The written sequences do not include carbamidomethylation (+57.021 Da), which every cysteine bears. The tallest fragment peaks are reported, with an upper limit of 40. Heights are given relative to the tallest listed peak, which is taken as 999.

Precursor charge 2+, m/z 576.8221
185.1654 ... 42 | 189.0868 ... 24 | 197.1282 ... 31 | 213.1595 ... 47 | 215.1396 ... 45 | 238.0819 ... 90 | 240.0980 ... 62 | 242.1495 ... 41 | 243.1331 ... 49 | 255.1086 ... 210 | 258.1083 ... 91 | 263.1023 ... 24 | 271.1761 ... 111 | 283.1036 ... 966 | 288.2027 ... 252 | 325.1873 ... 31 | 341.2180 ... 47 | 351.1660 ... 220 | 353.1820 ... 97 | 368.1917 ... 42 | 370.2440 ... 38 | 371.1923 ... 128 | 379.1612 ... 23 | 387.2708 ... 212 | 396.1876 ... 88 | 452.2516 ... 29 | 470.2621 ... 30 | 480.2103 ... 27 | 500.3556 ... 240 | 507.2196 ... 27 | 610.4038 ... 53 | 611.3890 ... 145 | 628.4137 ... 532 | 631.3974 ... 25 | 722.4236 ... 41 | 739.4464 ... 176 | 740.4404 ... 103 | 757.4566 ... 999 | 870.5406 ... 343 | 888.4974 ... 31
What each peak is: 288.2027 y2 +LR; 387.2708 y3 +V; 500.3556 y4 +L; 628.4137 y5 +Q; 757.4566 y6 +E; 870.5406 y7 +I; 283.1036 b3 +D[Dehydrated]GQ; 396.1876 b4 +I; 271.1761 y2-17; 370.2440 y3-17; 611.3890 y5-17; 739.4464 y6-18; 379.1612 b4-17; 507.2196 b5-18; 255.1086 a3; 368.1917 a4; 185.1654 int LV-28; 213.1595 int LV; 215.1396 int IE-28; 240.0980 int EQ-18; 242.1495 int QI; 243.1331 int IE; 258.1083 int EQ; 341.2180 int QLV; 353.1820 int QIE-18; 371.1923 int QIE; 470.2621 int EQLV
Suggested sequence: D[Dehydrated]GQIEQLVLR (0.85)
Modifications: dehydration on D1
Monoisotopic mass: 1151.6299 Da
Backbone bonds with an ion: 6 of 9
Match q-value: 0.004
Source protein: Inactive rhomboid protein 2 (RHBDF2, Q6PJF5)
Species: Homo sapiens
Order not shown by the fragments: D1-Q3, L9-R10

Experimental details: The sample analysed here came from Homo sapiens. Sample details: material: cells (anti-HA immunoprecipitate); genotype: HA-iRhom2 wild type; treatment: GFP control; medium: DMEM high glucose with 10% FBS; extract: anti-HA pull-down, on-bead tryptic digest. Proteolytic enzyme: trypsin. These are HCD spectra acquired on Q Exactive.